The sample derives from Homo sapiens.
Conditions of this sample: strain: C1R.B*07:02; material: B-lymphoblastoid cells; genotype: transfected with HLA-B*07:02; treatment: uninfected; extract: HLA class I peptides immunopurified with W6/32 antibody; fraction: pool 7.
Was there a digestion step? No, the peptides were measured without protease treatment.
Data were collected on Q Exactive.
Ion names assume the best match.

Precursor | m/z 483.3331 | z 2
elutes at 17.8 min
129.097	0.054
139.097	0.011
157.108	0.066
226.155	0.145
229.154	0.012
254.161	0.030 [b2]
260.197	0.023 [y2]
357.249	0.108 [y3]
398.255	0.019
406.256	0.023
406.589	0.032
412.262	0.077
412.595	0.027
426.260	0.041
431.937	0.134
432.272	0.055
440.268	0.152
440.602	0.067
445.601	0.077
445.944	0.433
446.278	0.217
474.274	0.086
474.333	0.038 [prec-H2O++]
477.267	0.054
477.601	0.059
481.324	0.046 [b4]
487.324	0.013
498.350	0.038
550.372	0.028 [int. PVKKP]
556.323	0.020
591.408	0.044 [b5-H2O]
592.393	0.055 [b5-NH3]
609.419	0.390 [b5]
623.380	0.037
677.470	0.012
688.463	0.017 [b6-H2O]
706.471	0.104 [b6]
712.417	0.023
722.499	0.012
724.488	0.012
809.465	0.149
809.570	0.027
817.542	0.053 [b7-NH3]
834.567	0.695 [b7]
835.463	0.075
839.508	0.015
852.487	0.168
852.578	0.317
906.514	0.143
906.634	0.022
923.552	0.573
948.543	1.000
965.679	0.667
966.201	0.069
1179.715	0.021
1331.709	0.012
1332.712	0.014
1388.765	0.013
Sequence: RPVKKPKI (near certain, 99%)
Molecular formula: C45H84N14O9
Precursor error: -3.0 ppm
Cleavages seen: 5 of 7
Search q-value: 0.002
Residues the ladder does not order: R1-P2, V3-K4